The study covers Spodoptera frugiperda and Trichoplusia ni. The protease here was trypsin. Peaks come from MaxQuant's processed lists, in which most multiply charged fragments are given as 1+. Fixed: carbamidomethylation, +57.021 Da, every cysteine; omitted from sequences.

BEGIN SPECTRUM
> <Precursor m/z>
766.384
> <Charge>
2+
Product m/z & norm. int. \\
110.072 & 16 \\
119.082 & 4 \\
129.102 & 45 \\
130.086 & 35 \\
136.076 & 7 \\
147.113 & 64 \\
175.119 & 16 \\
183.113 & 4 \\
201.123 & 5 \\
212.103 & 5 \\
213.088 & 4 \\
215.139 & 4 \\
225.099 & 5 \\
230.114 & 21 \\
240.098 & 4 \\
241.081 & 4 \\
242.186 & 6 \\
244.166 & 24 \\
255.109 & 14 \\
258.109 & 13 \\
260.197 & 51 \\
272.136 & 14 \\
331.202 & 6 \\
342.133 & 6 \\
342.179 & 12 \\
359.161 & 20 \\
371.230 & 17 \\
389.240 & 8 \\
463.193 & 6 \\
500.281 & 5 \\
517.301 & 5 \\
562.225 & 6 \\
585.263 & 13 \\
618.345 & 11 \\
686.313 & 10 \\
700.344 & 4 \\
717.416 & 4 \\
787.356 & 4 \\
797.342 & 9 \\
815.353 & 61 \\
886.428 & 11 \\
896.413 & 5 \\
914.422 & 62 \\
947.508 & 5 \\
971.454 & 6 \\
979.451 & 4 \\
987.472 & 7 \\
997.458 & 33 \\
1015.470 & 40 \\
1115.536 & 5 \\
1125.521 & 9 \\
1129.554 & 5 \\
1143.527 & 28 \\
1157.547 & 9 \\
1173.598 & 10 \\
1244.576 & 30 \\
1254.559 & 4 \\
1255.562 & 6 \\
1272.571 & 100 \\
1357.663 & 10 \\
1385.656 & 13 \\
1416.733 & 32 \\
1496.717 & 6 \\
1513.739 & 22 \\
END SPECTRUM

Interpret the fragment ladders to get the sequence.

The precursor m/z of 766.384 at charge 2+ translates to a neutral mass of 1530.753 Da.

y ladder, read from the C-terminal end, beginning with water plus a proton (19.018):
y1 147.113: +128.095 = K
y2 260.197: +113.084 = L/I
y3 389.240: +129.043 = E
y4 517.301: +128.061 = Q
y5 618.345: +101.044 = T
y6 717.416: +99.071 = V
y8 947.508: +230.092 = maybe E + T, or M + V; order not shown
y10 1173.598: +226.090 = maybe E + P; order not shown
y12 1416.733: +243.135 = maybe D + K, or R + S; order not shown
From the last y ion to the whole peptide (MH+): 115.03 = D

Start at 1.007 (a proton) and follow the b series from the N-terminus:
b2 272.136: +271.129 = maybe D + R; order not shown
b? 585.263: +313.127 = unidentified residues
b? 686.313: +101.050 = T
b? 815.353: +129.040 = E
b? 914.422: +99.069 = V
b? 1015.470: +101.048 = T
b? 1143.527: +128.057 = Q
b? 1272.571: +129.044 = E
b? 1385.656: +113.085 = L/I
Difference between MH+ less water and the last b ion: 128.09 = K

The complement of y 1416.733 lies 156.10 from b 272.136: R
The complement of y 1173.598 lies 87.03 from b 272.136: S

Sequence with mass gaps: DRS[226.090 Da]TEVTQELK. Each L may be isoleucine.

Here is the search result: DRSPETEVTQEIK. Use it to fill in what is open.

PE accounts for the 226.090 gap (calc. 226.095).
Its calculated mass is 1530.753 Da, and the precursor gives 1530.753.

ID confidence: 99%
Identified fragments: 147.113 [y1]; 260.197 [y2]; 389.240 [y3]; 517.301 [y4]; 618.345 [y5]; 717.416 [y6]; 947.508 [y8]; 1173.598 [y10]; 1416.733 [y12]; 272.136 [b2]; 585.263 [b5]; 686.313 [b6]; 815.353 [b7]; 914.422 [b8]; 1015.470 [b9]; 1143.527 [b10]; 1272.571 [b11]; 1385.656 [b12]; 129.102 [y1-H2O]; 130.086 [y1-NH3]; 242.186 [y2-H2O]; 371.230 [y3-H2O]; 255.109 [b2-NH3]; 797.342 [b7-H2O]; 896.413 [b8-H2O]; 997.458 [b9-H2O]; 1125.521 [b10-H2O]; 1254.559 [b11-H2O]; 787.356 [a7]; 886.428 [a8]; 987.472 [a9]; 1115.536 [a10]; 1244.576 [a11]; 1357.663 [a12]; 183.113 [int(VT-H2O)]; 201.123 [int(VT)]; 212.103 [int(TQ-H2O)]; 230.114 [int(TQ)]; 240.098 [int(QE-H2O)]; 258.109 [int(QE)]